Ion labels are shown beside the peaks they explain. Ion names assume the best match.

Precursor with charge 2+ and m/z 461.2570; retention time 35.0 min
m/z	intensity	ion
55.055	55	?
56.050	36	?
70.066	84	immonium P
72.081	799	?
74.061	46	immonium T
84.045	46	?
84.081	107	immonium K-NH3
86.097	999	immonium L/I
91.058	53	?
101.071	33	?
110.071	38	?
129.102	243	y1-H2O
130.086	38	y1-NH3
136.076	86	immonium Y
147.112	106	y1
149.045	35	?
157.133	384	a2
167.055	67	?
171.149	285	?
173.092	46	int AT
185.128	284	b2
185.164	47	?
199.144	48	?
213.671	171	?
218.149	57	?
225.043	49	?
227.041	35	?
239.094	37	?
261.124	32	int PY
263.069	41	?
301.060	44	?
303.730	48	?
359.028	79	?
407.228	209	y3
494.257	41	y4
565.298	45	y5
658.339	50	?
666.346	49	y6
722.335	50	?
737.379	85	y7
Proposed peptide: LAATASPYK
Reliability: confident, 99%
Mass error: +2.9 ppm
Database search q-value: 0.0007
Precursor neutral mass: 920.499 Da
Cleavage: one end was not made by the enzyme
Residues whose order the peaks leave open: L1-A2, P7-Y8

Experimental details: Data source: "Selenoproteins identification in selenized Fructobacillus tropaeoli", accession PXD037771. In terms of species, the sample is from Fructobacillus tropaeoli. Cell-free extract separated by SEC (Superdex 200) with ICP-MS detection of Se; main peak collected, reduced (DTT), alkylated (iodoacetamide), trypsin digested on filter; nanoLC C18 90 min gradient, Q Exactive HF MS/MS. The sample: strain: CRL 2034; material: cell-free extract; medium: MRSf; time: 24 h growth; extract: size-exclusion chromatography selenium peak fraction, trypsin digest. Digestion was done with trypsin. Data were collected with HCD fragmentation on Q Exactive HF.